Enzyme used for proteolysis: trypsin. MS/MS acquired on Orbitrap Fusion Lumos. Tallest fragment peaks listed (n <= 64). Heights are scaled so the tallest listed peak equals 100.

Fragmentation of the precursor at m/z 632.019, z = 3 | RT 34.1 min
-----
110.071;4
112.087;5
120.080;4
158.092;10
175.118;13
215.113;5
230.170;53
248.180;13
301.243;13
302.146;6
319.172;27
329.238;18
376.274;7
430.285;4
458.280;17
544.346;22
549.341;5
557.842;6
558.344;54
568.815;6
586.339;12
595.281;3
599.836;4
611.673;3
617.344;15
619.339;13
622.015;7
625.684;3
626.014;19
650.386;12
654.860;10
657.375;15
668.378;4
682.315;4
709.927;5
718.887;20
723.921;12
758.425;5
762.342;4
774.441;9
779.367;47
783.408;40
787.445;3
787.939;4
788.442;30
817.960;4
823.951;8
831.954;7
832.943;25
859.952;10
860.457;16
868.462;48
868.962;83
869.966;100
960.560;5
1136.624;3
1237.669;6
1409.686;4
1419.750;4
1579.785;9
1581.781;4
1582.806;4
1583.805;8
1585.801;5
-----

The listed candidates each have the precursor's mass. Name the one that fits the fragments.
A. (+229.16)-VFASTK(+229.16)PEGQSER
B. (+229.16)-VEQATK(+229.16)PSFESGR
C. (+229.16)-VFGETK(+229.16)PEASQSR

(B)
The matched b and y ions number 4 for A, 22 for B and 4 for C.

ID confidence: 0.99
Explained peaks: 112.087 [imm(R-NH3)] | 120.080 [imm(F)] | 158.092 [y1-NH3] | 175.118 [y1] | 215.113 [y2-NH3] | 230.170 [cleaved tag] | 301.243 [a1] | 302.146 [y3-NH3] | 319.172 [y3] | 329.238 [b1] | 430.285 [a2] | 458.280 [b2] | 549.341 [b6-H2O++] | 558.344 [b6++] | 568.815 [y8++] | 586.339 [b3] | 595.281 [y5] | 619.339 [y9++] | 626.014 [precursor-H2O+++] | 650.386 [b8++] | 654.860 [y10++] | 657.375 [b4] | 682.315 [y6] | 718.887 [y11++] | 723.921 [b9++] | 758.425 [b5] | 762.342 [y7-NH3] | 779.367 [y7] | 783.408 [y12++] | 788.442 [b10++] | 831.954 [b11++] | 1136.624 [y8] | 1237.669 [y9] | 1419.750 [y11-NH3]